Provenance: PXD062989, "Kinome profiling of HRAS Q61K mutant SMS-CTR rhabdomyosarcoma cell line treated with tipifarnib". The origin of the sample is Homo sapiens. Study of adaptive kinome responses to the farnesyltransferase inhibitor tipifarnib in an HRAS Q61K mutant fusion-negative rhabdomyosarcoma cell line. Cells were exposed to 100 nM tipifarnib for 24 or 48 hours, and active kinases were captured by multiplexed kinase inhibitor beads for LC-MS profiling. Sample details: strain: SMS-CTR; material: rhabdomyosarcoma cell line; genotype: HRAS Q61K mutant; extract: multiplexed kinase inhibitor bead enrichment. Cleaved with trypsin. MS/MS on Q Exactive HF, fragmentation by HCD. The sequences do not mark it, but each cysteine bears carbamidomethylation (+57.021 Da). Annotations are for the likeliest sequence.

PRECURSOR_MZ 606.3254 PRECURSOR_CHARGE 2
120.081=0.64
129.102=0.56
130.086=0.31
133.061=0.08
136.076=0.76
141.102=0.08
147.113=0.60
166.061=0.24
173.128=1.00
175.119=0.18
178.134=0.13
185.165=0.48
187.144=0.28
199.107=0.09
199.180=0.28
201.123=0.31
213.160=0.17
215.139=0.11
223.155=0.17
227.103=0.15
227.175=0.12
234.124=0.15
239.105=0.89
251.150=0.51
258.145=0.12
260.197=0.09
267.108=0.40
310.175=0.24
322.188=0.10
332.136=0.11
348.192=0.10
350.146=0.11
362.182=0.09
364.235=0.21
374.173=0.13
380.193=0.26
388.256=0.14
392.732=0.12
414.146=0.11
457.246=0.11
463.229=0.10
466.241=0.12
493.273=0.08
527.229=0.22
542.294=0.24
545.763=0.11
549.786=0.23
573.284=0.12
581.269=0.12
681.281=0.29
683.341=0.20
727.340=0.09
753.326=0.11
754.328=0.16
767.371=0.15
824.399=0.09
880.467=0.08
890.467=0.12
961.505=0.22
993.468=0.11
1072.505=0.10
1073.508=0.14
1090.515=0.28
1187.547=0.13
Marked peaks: 147.11 [y(1)+], 388.26 [y(3)+], 890.47 [y(7)+], 961.51 [y(8)+], 549.79 [y(9)++], 251.15 [b(2)+], 322.19 [b(3)+], 824.40 [b(7)+], 129.10 [y(1)-H2O+], 130.09 [y(1)-NH3+], 258.15 [y(2)-NH3+], 223.16 [a(2)+]
Leading candidate: LHAEIMELQK
Confidence in the match: high, 99%
PTMs: none; Molecular formula: C53H90N14O16S; Precursor mass error: -1.4 ppm; Matched intensity: 22%; Backbone bonds with an ion: 5 of 9; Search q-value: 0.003; Protein match: Inhibitor of nuclear factor kappa-B kinase subunit alpha (CHUK, O15111); Location: 537-546; Observed mass: 1210.636 Da; Stretches of unproven order: E4-E7, L8-Q9